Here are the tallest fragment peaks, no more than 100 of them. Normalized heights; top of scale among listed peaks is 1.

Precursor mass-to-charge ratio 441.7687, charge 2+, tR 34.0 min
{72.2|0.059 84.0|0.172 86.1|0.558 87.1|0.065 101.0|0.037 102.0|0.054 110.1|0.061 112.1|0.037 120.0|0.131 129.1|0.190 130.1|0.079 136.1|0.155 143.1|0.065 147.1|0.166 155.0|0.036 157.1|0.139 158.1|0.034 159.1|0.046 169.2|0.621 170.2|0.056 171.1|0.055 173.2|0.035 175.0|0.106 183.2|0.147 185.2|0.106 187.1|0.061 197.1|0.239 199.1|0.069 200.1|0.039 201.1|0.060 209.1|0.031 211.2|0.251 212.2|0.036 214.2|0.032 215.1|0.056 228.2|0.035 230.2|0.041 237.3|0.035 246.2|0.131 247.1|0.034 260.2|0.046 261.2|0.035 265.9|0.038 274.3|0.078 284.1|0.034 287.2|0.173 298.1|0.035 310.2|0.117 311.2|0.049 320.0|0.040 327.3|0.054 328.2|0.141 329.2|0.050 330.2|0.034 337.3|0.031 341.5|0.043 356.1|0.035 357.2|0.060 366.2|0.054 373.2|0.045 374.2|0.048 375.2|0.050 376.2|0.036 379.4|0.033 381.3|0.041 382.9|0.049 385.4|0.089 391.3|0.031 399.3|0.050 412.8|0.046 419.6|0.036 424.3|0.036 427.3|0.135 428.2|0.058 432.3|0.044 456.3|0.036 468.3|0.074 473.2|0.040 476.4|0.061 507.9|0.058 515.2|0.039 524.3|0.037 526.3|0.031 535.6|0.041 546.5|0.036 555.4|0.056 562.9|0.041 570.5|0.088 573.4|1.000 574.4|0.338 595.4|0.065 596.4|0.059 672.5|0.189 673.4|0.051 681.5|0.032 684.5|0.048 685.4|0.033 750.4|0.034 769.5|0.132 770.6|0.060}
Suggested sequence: LPVPTEVK
Confidence in the match: 0.99
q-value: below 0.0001 | Protein's organism: Toxoplasma gondii
Fragment annotation:
| m/z | ion |
|---|---|
| 129.1 | y1-H2O |
| 147.1 | y1 |
| 183.2 | a2 |
| 211.2 | b2 |
| 228.2 | y2-H2O |
| 246.2 | y2 |
| 287.2 | y5(2+) |
| 310.2 | b3 |
| 357.2 | y3-H2O |
| 385.4 | y7(2+) |
| 476.4 | y4 |
| 555.4 | y5-H2O |
| 573.4 | y5 |
| 574.4 | y5 isotope |
| 672.5 | y6 |
| 673.4 | y6 isotope |
| 769.5 | y7 |
| 770.6 | y7 isotope |

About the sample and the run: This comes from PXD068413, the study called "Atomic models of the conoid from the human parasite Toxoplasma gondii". The specimen is from Toxoplasma gondii. Protease for the digest: trypsin. Acquired on Orbitrap Eclipse. The fragment scans are low resolution (about ±0.5 m/z).